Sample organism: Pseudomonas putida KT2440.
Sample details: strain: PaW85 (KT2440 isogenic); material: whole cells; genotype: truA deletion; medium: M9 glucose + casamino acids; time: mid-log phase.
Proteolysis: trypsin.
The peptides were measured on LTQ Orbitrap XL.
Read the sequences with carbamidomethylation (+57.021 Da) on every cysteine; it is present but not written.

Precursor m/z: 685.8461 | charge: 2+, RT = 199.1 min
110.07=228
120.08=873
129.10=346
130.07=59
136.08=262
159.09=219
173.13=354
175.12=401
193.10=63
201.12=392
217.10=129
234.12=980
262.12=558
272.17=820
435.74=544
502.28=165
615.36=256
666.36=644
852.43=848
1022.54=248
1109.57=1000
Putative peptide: NFSGLWGFSTVR (strong, 90%)
Molecular formula: C64H91N17O17
Explained intensity: 69%
Cleavages seen: 5 of 11
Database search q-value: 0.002
Source protein: Recombinase-related protein (PP_1118, Q88NT6)
Location: 230-241
Organism: Pseudomonas putida
Assigned peaks: [(175.12, "y1"), (666.36, "y6"), (852.43, "y7"), (1022.54, "y9"), (1109.57, "y10"), (262.12, "b2"), (234.12, "a2"), (173.13, "TV-CO internal"), (201.12, "TV internal"), (120.08, "immonium F"), (159.09, "immonium W")]